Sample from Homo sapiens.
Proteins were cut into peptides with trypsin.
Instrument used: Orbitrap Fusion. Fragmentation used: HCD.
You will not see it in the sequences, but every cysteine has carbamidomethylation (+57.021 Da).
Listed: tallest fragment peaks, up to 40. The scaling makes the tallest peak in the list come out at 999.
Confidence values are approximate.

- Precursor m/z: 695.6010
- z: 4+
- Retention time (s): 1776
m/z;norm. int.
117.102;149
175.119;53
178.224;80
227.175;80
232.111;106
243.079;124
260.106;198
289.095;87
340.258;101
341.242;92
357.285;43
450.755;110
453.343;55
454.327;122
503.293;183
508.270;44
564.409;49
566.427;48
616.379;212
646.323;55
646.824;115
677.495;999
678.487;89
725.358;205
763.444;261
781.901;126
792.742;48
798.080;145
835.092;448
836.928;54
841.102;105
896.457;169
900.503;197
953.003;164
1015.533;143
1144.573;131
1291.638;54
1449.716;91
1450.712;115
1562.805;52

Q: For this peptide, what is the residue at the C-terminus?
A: R = arginine.

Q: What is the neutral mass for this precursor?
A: Multiplying (m/z − 1.00728) by 4 gives a neutral mass of 2778.375 Da.

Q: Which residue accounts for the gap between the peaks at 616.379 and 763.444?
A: The spacing comes out at 147.065. That corresponds to phenylalanine (F), residue mass 147.068.

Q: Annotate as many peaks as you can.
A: 175.119 [y1 +R], 503.293 [y4 +SLQ], 616.379 [y5 +L], 763.444 [y6 +F], 900.503 [y7 +H], 450.755 [y7^2], 1015.533 [y8 +D], 508.270 [y8^2], 1144.573 [y9 +E], 1291.638 [y10 +F], 646.323 [y10^2], 1449.716 [y12 +GT], 725.358 [y12^2], 1562.805 [y13 +L], 781.901 [y13^2], 896.457 [y15^2 +TQ], 953.003 [y16^2 +L], 798.080 [y21^3], 260.106 [b2 +VC], 836.928 [y14-H2O^2], 232.111 [a2], 289.095 [internal CQ], 1450.712 [y12 iso1]

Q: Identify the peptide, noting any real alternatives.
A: VCQGTSNKLTQLGTFEDHFLSLQR (confidence 99%)

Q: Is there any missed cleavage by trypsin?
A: Cleavage did not occur after K8; the total is 1.